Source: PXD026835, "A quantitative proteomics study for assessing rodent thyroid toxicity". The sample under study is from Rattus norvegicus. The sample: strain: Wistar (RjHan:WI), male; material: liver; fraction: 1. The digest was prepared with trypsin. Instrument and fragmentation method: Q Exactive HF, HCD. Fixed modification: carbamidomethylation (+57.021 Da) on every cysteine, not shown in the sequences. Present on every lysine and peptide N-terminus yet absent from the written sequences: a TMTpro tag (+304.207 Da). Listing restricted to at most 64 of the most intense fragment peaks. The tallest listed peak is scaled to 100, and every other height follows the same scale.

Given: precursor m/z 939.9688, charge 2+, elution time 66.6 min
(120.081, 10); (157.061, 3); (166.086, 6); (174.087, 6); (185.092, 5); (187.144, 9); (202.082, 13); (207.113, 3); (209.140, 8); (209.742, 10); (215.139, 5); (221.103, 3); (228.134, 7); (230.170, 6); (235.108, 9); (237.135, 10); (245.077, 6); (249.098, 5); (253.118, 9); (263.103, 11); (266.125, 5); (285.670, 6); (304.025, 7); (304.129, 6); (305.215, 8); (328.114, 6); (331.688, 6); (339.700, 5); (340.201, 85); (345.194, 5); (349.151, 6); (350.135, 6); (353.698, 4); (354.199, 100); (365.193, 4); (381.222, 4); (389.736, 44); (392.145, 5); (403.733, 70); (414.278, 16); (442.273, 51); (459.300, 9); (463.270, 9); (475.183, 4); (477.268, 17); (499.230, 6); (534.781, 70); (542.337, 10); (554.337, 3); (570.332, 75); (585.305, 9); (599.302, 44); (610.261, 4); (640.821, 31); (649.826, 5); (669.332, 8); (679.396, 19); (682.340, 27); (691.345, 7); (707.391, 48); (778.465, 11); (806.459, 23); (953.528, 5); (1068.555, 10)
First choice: HQHVFDETTLNSF (0.99)
Mass error: -0.1 ppm
Explained intensity: 57%
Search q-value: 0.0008
Source protein: Fumarylacetoacetase (Fah, P25093)
Organism: Rattus norvegicus
Matched peaks:
y1: 166.086
y2: 253.118
y6: 682.340
b1: 442.273
b2: 570.332
b3: 707.391
b4: 806.459
b5: 953.528
b6: 1068.555
b6++: 534.781
b7++: 599.302
b8++: 649.826
y2-H2O: 235.108
y3-H2O: 349.151
y3-NH3: 350.135
b8-H2O++: 640.821
b9-H2O++: 691.345
a1: 414.278
a2: 542.337
a3: 679.396
a4: 778.465
internal-NS-CO: 174.087
internal-TL-CO: 187.144
internal-NS: 202.082
internal-HV-CO: 209.140
internal-TL: 215.139
internal-LN: 228.134
internal-HV: 237.135
internal-DE: 245.077
internal-FD: 263.103
internal-QH: 266.125
internal-QHV: 365.193
internal-FDE: 392.145
internal-HVFD: 499.230
immonium F: 120.081
tag ion: 305.215